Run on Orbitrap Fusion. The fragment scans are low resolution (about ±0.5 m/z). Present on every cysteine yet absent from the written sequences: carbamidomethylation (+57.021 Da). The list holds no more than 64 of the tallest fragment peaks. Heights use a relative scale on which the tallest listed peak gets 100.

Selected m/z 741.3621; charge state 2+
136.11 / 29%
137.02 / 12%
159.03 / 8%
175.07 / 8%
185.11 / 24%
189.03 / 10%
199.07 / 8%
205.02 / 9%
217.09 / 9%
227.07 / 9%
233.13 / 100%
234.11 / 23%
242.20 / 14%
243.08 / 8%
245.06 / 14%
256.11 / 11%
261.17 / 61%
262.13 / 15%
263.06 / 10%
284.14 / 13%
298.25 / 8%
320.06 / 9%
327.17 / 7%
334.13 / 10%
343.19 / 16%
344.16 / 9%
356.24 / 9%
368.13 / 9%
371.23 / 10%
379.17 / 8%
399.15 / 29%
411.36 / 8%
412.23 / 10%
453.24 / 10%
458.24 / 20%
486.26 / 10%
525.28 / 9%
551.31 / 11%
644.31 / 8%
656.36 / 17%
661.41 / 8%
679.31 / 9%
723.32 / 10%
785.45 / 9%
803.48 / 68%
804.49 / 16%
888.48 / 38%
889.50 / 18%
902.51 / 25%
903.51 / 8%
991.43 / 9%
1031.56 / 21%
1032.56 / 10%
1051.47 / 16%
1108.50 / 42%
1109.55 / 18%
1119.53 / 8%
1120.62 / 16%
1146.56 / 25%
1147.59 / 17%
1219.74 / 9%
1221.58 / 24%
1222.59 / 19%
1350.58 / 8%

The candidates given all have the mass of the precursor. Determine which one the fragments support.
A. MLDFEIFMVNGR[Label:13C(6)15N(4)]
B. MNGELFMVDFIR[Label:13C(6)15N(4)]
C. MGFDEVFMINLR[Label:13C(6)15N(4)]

C: MGFDEVFMINLR[Label:13C(6)15N(4)]. Ion types: b and y; matched: 5 for A, 3 for B and 12 for C.

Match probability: 0.99
Peak identities: 803.48: y(6), 1146.56: y(9), 902.51: y(7), 185.11: y(1), 1031.56: y(8), 656.36: y(5), 1147.59: y(9) isotope, 804.49: y(6) isotope, 412.23: y(3), 1032.56: y(8) isotope, 189.03: b(2), 525.28: y(4), 679.31: b(6), 785.45: y(6)-18, 298.25: y(2), 1350.58: y(11), 661.41: b(6)-18, 903.51: y(7) isotope